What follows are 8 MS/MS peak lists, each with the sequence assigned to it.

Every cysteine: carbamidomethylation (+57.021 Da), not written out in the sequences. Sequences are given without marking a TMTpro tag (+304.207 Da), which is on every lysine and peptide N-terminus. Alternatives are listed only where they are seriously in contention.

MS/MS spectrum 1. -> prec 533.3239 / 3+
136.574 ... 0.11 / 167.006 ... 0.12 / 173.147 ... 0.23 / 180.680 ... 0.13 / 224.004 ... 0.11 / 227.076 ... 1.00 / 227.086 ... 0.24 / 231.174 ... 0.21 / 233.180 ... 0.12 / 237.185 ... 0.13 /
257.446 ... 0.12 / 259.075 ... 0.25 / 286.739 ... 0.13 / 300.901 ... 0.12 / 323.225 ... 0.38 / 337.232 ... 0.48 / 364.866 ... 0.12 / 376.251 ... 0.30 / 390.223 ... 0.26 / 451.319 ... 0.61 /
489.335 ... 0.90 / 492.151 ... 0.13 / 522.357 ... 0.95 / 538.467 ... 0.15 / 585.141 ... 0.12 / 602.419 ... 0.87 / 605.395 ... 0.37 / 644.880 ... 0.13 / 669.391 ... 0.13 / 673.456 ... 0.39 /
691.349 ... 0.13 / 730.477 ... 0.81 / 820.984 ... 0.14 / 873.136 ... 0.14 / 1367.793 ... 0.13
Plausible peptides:
#1 ALLAGAQM[Oxidation]AK (very strong, 99%)
Interpreted peaks: 376.251 (b1), 451.319 (y1), 489.335 (b2), 522.357 (y2), 602.419 (b3), 605.395 (y3-CH4SO), 669.391 (y3), 673.456 (b4), 730.477 (b5)

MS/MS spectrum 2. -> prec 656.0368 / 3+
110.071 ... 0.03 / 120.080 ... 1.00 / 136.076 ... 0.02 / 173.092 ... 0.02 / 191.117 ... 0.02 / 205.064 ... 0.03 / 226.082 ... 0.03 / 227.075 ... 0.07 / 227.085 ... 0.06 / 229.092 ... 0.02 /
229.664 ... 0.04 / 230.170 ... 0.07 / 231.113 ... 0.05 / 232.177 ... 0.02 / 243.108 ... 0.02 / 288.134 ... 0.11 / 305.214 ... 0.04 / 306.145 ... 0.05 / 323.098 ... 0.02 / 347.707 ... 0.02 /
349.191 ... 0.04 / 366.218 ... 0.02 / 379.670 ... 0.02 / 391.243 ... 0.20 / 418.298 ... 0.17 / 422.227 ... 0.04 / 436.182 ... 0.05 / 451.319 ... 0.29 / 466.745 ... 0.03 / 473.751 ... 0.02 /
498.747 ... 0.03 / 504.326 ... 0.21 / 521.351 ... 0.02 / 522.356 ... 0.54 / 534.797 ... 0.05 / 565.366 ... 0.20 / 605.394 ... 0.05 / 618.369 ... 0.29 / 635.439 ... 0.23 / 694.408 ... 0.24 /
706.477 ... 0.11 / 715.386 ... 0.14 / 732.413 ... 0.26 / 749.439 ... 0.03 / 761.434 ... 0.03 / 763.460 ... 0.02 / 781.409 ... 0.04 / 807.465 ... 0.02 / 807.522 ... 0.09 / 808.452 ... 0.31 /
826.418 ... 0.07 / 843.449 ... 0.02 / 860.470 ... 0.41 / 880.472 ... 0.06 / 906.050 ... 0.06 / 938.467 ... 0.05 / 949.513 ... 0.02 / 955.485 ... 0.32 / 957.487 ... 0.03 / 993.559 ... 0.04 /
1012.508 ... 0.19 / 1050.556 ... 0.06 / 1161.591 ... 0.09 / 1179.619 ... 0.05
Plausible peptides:
#1 LFENM[Oxidation]GFTAIAK (very strong, 99%)
Interpreted peaks: 120.080 (F immonium), 173.092 (internal-TA), 205.064 (internal-M[Oxidation]G), 288.134 (internal-GFT-H2O), 305.214 (whole tag), 306.145 (internal-GFT), 418.298 (b1), 451.319 (y1), 522.356 (y2), 565.366 (b2), 635.439 (y3), 694.408 (b3), 706.477 (y4), 807.522 (y5), 808.452 (b4), 938.467 (b5-NH3), 955.485 (b5), 1012.508 (b6)

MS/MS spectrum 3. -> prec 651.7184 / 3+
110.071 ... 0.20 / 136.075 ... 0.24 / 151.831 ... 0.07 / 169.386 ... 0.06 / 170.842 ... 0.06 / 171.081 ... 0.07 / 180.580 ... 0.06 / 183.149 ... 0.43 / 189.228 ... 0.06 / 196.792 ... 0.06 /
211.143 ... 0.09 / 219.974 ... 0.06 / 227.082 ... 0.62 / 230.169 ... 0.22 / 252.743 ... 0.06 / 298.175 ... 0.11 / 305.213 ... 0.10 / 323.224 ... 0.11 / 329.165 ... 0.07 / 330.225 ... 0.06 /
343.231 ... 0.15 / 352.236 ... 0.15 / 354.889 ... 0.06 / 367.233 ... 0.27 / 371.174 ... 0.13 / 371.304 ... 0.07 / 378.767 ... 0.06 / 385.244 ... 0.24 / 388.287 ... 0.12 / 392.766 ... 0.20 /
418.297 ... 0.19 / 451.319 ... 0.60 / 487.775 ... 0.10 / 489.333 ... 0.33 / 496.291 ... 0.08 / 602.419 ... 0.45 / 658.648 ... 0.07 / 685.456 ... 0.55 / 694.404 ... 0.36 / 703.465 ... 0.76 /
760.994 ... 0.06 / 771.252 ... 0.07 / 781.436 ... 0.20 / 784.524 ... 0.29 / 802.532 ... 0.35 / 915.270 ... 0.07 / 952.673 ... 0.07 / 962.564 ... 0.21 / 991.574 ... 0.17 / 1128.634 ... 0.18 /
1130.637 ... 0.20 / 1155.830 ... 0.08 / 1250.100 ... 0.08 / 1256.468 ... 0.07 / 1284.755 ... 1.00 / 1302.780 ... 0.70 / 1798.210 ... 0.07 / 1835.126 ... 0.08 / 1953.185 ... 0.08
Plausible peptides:
#1 IALTVCPLSNEK (very strong, 99%)
Interpreted peaks: 298.175 (internal-PLS), 305.213 (whole tag), 371.174 (internal-CPL), 385.244 (internal-ALTV), 418.297 (b1), 451.319 (y1), 487.775 (y6-NH3^2), 489.333 (b2), 496.291 (y6^2), 602.419 (b3), 685.456 (b4-H2O), 694.404 (y3), 703.465 (b4), 781.436 (y4), 784.524 (b5-H2O), 802.532 (b5), 962.564 (b6), 991.574 (y6)

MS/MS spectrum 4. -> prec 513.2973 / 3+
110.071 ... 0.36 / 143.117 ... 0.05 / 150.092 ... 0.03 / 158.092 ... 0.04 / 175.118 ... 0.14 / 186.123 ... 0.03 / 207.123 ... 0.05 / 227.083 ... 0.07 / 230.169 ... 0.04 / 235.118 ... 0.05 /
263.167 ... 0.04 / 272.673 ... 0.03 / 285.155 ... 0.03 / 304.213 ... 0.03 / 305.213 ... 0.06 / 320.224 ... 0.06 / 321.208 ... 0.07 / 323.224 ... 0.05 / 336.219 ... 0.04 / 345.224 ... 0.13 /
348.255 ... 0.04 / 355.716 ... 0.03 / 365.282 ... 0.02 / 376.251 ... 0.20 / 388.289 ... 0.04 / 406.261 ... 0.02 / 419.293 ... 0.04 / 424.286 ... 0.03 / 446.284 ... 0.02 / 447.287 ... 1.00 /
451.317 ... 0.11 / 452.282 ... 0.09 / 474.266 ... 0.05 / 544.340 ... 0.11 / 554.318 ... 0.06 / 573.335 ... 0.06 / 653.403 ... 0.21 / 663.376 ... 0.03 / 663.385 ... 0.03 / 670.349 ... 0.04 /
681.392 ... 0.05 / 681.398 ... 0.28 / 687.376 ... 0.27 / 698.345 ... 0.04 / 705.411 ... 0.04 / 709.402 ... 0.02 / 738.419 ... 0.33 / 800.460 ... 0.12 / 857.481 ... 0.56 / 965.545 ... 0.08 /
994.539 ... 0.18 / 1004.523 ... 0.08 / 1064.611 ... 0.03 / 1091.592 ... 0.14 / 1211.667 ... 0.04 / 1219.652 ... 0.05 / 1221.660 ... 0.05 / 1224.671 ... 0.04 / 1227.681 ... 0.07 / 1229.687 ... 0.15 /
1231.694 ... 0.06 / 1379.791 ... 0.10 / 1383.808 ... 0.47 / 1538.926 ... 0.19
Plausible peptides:
#1 AAPHGINVEGLR (very strong, 99%)
Interpreted peaks: 110.071 (H immonium), 158.092 (y1-NH3), 175.118 (y1), 207.123 (internal-PH-CO), 235.118 (internal-PH), 285.155 (internal-GIN), 305.213 (whole tag), 345.224 (y3), 348.255 (a1), 376.251 (b1), 419.293 (a2), 447.287 (b2), 474.266 (y4), 544.340 (b3), 573.335 (y5), 653.403 (a4), 663.385 (b4-H2O), 670.349 (y6-NH3), 681.398 (b4), 687.376 (y6), 738.419 (b5), 800.460 (y7), 857.481 (y8), 965.545 (b7), 994.539 (y9), 1064.611 (b8), 1091.592 (y10)

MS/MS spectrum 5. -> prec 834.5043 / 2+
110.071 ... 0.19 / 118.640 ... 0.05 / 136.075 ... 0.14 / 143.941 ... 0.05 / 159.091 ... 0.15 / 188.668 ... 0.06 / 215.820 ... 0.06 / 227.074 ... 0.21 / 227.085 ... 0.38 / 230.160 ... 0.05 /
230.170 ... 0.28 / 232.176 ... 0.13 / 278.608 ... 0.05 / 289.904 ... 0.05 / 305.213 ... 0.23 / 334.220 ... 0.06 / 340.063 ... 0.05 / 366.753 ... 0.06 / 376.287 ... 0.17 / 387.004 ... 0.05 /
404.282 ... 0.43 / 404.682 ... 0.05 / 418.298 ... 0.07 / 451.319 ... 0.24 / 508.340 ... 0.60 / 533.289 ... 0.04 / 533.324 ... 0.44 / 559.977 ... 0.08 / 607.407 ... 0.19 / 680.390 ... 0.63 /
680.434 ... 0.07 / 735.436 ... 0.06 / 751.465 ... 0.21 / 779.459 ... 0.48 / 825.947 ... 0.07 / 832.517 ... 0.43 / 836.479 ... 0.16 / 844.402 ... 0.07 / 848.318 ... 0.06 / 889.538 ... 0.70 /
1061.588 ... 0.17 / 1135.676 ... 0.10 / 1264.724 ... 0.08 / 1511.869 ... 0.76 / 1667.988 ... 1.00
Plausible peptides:
#1 VEFVGPQVGK (very strong, 99%)
Interpreted peaks: 305.213 (whole tag), 376.287 (a1), 404.282 (b1), 451.319 (y1), 508.340 (y2), 533.324 (b2), 607.407 (y3), 680.390 (b3), 751.465 (a4), 779.459 (b4), 832.517 (y5), 836.479 (b5), 889.538 (y6), 1061.588 (b7), 1135.676 (y8), 1264.724 (y9), 1667.988 (prec)

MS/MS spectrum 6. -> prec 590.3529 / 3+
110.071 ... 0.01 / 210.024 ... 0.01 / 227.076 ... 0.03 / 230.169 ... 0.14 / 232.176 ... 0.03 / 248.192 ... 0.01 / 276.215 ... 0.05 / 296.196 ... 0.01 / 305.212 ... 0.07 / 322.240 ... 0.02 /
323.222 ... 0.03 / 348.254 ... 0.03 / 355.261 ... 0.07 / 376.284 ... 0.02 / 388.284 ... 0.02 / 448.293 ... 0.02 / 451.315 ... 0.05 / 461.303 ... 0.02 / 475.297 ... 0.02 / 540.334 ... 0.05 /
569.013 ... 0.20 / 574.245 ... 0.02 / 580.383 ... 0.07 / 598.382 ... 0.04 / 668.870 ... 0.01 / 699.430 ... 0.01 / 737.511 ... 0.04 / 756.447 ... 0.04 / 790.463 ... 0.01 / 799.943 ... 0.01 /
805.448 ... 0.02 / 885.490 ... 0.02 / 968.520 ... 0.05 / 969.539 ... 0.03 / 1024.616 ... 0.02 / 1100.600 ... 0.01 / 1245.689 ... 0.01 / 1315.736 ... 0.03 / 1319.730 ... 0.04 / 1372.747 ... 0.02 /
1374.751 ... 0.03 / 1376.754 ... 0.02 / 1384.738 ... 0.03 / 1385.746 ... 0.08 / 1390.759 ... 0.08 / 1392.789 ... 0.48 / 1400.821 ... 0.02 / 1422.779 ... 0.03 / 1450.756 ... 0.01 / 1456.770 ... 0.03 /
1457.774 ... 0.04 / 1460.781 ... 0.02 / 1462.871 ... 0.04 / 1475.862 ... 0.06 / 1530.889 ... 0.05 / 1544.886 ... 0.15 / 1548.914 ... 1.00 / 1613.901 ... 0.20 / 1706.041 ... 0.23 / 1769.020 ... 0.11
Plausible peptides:
#1 KM[Oxidation]EGTFK (strong, 90%)
Interpreted peaks: 305.212 (whole tag), 451.315 (y1), 569.013 (prec-CH4SO^3), 598.382 (y2), 699.430 (y3), 737.511 (b1), 756.447 (y4), 885.490 (y5), 1769.020 (prec)

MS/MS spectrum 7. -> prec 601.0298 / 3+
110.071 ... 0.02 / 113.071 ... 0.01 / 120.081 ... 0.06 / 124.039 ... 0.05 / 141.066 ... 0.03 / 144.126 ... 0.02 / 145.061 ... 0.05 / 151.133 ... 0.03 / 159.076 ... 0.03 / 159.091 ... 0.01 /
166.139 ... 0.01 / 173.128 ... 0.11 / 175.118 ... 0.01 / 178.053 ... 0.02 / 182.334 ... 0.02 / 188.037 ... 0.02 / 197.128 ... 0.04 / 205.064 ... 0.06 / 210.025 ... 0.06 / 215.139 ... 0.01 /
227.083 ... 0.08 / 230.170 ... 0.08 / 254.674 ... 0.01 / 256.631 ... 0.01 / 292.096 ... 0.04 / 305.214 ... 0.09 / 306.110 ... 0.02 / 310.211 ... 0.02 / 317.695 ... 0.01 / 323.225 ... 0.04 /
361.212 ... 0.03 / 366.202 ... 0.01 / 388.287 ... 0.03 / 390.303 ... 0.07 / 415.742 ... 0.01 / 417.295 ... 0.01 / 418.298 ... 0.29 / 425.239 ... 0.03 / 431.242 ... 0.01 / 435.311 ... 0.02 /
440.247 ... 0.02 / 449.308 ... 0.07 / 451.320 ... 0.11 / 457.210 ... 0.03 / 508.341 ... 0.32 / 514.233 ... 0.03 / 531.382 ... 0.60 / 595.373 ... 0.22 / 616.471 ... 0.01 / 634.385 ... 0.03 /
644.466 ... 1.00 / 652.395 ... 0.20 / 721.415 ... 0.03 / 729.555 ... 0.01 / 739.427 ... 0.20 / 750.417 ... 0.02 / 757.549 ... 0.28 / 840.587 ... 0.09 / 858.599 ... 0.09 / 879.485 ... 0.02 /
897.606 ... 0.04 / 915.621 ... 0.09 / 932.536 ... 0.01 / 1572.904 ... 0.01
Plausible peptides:
#1 IILITGM[Oxidation]SGSGK (very strong, 99%)
Interpreted peaks: 141.066 (internal-TG-H2O), 145.061 (internal-SG), 159.076 (internal-TG), 197.128 (internal-IT-H2O), 205.064 (internal-GM[Oxidation]), 215.139 (internal-IT), 254.674 (y2^2), 292.096 (internal-GM[Oxidation]S), 305.214 (whole tag), 306.110 (internal-TGM[Oxidation]), 317.695 (y4-H2O^2), 361.212 (y5-H2O^2), 390.303 (a1), 418.298 (b1), 451.320 (y1), 508.341 (y2), 531.382 (b2), 595.373 (y3), 616.471 (a3), 634.385 (y4-H2O), 644.466 (b3), 652.395 (y4), 721.415 (y5-H2O), 729.555 (a4), 739.427 (y5), 757.549 (b4), 840.587 (b5-H2O), 858.599 (b5), 879.485 (y7-CH4SO), 897.606 (b6-H2O), 915.621 (b6)

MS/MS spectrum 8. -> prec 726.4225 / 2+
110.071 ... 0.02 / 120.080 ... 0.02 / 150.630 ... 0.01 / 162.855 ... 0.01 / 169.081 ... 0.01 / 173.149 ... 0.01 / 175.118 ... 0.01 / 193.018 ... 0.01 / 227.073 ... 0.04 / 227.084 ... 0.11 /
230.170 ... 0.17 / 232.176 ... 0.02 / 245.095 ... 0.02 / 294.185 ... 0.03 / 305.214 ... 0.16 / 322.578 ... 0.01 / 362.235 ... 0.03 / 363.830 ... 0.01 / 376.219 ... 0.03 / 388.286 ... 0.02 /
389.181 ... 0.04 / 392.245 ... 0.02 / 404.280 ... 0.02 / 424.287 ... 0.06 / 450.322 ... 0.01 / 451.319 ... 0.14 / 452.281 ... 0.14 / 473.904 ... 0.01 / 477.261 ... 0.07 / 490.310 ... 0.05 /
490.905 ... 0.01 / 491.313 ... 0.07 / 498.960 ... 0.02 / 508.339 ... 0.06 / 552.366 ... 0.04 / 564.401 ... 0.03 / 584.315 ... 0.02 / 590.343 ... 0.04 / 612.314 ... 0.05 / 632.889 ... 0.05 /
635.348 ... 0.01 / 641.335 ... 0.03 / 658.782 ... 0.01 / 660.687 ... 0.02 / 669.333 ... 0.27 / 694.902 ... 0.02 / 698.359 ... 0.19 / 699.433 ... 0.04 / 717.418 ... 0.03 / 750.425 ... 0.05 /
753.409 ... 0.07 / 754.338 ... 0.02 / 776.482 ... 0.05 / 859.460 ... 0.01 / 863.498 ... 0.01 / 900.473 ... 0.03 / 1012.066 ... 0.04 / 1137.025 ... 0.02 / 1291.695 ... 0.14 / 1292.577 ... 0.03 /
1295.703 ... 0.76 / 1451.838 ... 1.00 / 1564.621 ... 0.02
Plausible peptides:
#1 GDLYFTK (strong, 90%)
Interpreted peaks: 120.080 (F immonium), 305.214 (whole tag), 362.235 (b1), 451.319 (y1), 477.261 (b2), 552.366 (y2), 590.343 (b3), 699.433 (y3), 717.418 (prec-H2O^2), 753.409 (b4), 900.473 (b5), 1451.838 (prec)

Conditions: Proteolytic enzyme: trypsin. The peptides were measured on Orbitrap Exploris 480. Multiply charged fragments may be listed at their singly charged m/z, since the data were charge-deconvoluted.